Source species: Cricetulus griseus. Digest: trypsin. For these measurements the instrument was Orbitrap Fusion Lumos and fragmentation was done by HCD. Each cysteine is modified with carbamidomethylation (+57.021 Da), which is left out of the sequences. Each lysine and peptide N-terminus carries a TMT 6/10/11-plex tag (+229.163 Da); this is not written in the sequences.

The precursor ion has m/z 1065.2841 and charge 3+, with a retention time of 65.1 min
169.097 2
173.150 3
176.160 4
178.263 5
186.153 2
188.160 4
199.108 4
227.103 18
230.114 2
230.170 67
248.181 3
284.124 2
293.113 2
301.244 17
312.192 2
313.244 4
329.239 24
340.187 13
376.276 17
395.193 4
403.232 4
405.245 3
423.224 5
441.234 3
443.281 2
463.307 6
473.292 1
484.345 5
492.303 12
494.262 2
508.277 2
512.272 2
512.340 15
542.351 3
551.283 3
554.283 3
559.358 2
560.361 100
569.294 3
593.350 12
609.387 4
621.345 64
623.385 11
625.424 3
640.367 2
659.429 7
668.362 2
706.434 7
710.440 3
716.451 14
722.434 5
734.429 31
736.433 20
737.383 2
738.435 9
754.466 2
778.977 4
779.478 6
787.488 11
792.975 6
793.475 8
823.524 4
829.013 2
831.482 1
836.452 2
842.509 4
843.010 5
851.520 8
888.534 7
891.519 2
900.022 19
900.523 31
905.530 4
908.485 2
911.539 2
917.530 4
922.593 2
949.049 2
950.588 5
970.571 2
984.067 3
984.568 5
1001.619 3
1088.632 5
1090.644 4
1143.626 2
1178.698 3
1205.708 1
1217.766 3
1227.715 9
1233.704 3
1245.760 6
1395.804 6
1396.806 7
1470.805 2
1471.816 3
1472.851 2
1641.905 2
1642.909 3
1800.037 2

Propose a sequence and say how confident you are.
VYEIPGKPEIVDPAPELTAGVPSK - 99%

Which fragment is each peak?
internal PA at 169.10, internal PE-CO at 199.11, internal PE at 227.10, internal TAG at 230.11, cleaved tag at 230.17, internal DPA at 284.12, internal YE at 293.11, a(1) at 301.24, b(1) at 329.24, internal EIP at 340.19, y(1) at 376.28, internal PAPE at 395.19, internal PELT at 441.23, y(2) at 463.31, b(2) at 492.30, internal PAPEL at 508.28, internal PELTA at 512.27, internal PGK at 512.34, y(3)-H2O at 542.35, internal PEIVD at 554.28, y(3) at 560.36, internal PELTAG at 569.29, a(3) at 593.35, b(3) at 621.35, b(7)++ at 623.39, internal IPGK at 625.42, y(4) at 659.43, a(4) at 706.43, y(5) at 716.45, b(4) at 734.43, b(9)++ at 736.43, internal PGKPE at 738.44, y(6) at 787.49, b(10)++ at 792.98, b(10)++ isotope at 793.48, b(5) at 831.48, b(11)++ at 842.51, b(11)++ isotope at 843.01, internal PGKPEI at 851.52, y(7) at 888.53, b(12)++ at 900.02, b(12)++ isotope at 900.52, b(14)++ at 984.07, b(14)++ isotope at 984.57, y(8) at 1001.62, a(7) at 1217.77, y(10) at 1227.72, b(7) at 1245.76, y(12) at 1395.80, y(12) isotope at 1396.81

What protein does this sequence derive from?
Advanced glycosylation end product-specific receptor (Ager, A0A098KXA7), residues 117 to 140 (other genes whose proteins hold it: 4).

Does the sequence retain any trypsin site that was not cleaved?
No site was missed.